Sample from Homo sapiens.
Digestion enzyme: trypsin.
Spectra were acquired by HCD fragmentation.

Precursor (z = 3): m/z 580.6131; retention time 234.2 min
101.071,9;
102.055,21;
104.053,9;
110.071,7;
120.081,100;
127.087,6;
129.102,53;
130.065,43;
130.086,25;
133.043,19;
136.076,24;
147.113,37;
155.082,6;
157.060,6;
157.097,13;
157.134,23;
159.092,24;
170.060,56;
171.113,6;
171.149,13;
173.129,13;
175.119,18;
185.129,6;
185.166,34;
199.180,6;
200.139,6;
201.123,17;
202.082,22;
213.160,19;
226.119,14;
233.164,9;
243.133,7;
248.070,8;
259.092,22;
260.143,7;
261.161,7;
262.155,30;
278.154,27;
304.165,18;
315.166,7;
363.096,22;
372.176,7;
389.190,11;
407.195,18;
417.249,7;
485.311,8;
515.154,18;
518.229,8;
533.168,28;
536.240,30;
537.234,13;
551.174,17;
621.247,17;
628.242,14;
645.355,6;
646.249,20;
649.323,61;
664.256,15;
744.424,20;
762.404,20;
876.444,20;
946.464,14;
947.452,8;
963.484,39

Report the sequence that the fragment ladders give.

With a charge of 3+, the precursor at m/z 580.6131 amounts to 1738.817 Da as a neutral molecule.

Starting from water plus a proton (19.018), the y series reads from the C-terminus:
y1 147.113: +128.095 = K
y2 278.154: +131.041 = M
y3 407.195: +129.041 = E
y4 536.240: +129.045 = E
y5 649.323: +113.083 = L/I
y6 762.404: +113.081 = L/I
y7 876.444: +114.040 = N
y8 963.484: +87.040 = S
Delta mass, final y ion to intact peptide (MH+): 776.34 = a stretch of undetermined residues

b ions: N-terminus first, starting mass one proton (1.007):
b2 248.070: +247.063 = a mass that would fit C(+57.02) + S
b3 363.096: +115.026 = D
b5 551.174: +188.078 = a mass that would fit G + M, or S + T
b6 664.256: +113.082 = L/I

The complement of y 963.484 lies 113.09 from b 664.256: L/I

Reading, N- to C-terminus: [247.063]D[188.078]LLSNLLEEMK (unresolved stretches are given as masses). Any L could be I.

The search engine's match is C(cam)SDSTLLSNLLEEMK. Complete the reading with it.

Gap 247.063 -> C(cam)S (247.063)
Gap 188.078 -> ST (188.080)
Its calculated mass is 1738.812 Da, and the precursor gives 1738.817.

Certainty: high, 99%
Assigned peaks:
102.06  E immonium
104.05  M immonium
129.10  y1-H2O+
130.09  y1-NH3+
133.04  a1+
147.11  y1+
248.07  b2+
260.14  y2-H2O+
278.15  y2+
315.17  internal LSN
363.10  b3+
372.18  internal LEE
389.19  y3-H2O+
407.20  y3+
518.23  y4-H2O+
533.17  b5-H2O+
536.24  y4+
551.17  b5+
646.25  b6-H2O+
649.32  y5+
664.26  b6+
762.40  y6+
876.44  y7+
946.46  y8-NH3+
963.48  y8+